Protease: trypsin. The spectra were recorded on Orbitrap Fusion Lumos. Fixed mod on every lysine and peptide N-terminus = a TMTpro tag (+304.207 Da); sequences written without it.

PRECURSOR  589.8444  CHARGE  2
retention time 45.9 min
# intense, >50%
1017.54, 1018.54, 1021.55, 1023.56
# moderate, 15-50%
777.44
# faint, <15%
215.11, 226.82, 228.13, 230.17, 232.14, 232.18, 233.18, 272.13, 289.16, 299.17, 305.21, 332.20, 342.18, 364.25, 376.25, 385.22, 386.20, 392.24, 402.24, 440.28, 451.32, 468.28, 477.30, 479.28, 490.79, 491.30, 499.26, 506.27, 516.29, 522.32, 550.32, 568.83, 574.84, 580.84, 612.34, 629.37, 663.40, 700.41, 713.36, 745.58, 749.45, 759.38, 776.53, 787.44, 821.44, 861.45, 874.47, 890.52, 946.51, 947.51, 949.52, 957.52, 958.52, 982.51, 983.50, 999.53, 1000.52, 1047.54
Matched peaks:
* 232.14 = y2
* 289.16 = y3
* 402.24 = y4
* 516.29 = y5
* 629.37 = y6
* 700.41 = y7
* 787.44 = y8
* 392.24 = b1
* 479.28 = b2
* 550.32 = b3
* 663.40 = b4
* 777.44 = b5
* 890.52 = b6
* 215.11 = y2-NH3
* 272.13 = y3-NH3
* 385.22 = y4-NH3
* 499.26 = y5-NH3
* 612.34 = y6-NH3
* 364.25 = a1
* 522.32 = a3
* 749.45 = a5
* 580.84 = precursor-H2O 2+
* 228.13 = internal-IGG
* 299.17 = internal-ALN
* 342.18 = internal-NIGG
* 386.20 = internal-SALN
* 305.21 = tag ion
Best candidate: SSALNIGGR (99%)
PTMs: only the fixed ones | Formula: C43[13C]7H88N14[15N]2O16 | Theoretical neutral mass: 1177.6740 Da | Error: +0.2 ppm | Matched intensity: 22% | From protein: Outer membrane protein beta-barrel domain-containing protein (Bd3340, Q6MI35) | Protein's organism: Bdellovibrio bacteriovorus | Termini: one end was not made by the enzyme